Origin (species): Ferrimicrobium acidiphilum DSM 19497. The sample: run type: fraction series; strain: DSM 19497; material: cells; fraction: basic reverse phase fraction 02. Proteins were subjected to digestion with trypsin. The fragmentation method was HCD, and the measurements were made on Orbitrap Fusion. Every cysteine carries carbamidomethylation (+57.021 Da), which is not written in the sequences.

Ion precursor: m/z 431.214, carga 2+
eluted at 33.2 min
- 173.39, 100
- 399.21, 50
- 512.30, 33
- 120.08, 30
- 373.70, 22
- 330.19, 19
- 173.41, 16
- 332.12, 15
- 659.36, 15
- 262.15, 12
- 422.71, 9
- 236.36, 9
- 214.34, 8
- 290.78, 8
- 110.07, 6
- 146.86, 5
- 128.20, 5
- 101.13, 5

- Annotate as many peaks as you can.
  262.15 y2 | 399.21 y3 | 512.30 y4 | 659.36 y5 | 330.19 y5^2+ | 373.70 y6^2+ | 332.12 b3-H2O | 110.07 imm. H | 120.08 imm. F

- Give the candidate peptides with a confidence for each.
  1. DSFLHSR, probability 0.99